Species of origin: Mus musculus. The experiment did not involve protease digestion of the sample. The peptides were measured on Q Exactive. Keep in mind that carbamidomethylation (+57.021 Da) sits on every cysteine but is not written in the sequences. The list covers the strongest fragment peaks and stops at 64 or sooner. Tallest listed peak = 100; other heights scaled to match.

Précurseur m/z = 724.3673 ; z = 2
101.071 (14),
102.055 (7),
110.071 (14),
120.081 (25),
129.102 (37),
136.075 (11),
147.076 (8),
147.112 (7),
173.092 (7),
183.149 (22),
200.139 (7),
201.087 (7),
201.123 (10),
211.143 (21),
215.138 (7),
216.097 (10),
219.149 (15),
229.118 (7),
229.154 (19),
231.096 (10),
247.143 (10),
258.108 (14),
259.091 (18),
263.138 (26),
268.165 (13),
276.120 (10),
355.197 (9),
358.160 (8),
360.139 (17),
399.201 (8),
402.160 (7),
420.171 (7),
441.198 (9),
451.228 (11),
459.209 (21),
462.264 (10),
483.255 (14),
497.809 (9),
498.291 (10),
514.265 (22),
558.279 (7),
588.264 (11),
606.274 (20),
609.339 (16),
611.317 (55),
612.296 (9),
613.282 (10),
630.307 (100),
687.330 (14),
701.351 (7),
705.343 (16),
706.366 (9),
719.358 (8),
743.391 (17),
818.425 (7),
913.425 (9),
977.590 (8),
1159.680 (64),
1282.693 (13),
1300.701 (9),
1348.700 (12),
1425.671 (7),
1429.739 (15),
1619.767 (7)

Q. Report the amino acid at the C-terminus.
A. That is glutamate (E).

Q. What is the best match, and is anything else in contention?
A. FVTEEVIPLGSQE, probability 99%

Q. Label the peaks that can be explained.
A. 101.071 imm(Q), 102.055 imm(E), 120.081 imm(F), 219.149 a2, 247.143 b2, 258.108 y2-H2O, 259.091 y2-NH3, 268.165 int(PLG), 276.120 y2, 355.197 int(PLGS), 358.160 int(EEV), 360.139 int(TEE), 402.160 y4-H2O, 420.171 y4, 459.209 int(VTEE), 483.255 int(PLGSQ), 588.264 b5-H2O, 606.274 b5, 612.296 y6-H2O, 613.282 y6-NH3, 630.307 y6, 687.330 b6-H2O, 705.343 b6, 743.391 y7, 818.425 b7